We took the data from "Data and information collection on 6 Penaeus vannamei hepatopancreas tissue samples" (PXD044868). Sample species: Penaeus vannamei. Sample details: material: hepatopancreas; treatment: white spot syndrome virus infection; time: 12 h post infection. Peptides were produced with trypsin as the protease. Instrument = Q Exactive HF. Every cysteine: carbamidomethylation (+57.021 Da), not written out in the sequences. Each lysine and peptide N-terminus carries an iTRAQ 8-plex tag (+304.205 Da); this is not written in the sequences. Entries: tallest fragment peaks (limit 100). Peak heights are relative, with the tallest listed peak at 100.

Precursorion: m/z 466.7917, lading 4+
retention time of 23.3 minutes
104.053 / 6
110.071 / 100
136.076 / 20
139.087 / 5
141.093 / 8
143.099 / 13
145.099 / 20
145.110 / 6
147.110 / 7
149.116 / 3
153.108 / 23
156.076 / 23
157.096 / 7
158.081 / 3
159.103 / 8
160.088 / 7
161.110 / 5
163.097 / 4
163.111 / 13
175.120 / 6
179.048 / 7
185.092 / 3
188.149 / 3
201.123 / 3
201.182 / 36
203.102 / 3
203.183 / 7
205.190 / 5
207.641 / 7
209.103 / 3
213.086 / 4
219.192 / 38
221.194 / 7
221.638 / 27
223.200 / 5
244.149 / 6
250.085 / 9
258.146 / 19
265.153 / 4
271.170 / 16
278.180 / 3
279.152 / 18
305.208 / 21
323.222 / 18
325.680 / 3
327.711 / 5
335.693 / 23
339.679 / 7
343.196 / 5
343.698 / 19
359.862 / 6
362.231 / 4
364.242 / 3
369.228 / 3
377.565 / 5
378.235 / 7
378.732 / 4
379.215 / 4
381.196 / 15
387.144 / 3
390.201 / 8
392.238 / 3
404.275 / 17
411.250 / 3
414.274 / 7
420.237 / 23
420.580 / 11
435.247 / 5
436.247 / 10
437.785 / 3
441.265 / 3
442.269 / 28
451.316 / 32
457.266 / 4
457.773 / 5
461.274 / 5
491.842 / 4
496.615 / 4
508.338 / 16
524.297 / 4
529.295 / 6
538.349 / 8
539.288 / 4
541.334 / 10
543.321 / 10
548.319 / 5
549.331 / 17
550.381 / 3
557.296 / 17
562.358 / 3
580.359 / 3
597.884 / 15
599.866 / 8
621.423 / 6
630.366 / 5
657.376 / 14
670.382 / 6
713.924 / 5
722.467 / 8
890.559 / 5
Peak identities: {"110.071": "imm(H)", "279.152": "b2 2+", "335.693": "b3 2+", "420.237": "b1", "451.316": "y1", "491.842": "y3 2+", "539.288": "b2-H2O", "550.381": "y2", "557.296": "b2", "597.884": "y5 2+", "670.382": "b3"}
Proposed peptide: DHLPDKVK - 0.95
Modifications: only the fixed ones; Mass error: +1.7 ppm; Matched intensity: 24%; Backbone bonds with an ion: 6 of 7; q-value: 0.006; Protein: Eukaryotic translation initiation factor 6 (EIF6, A0A423SAR7); Location: 28-35; Protein's organism: Penaeus vannamei; Measured neutral mass: 1863.138 Da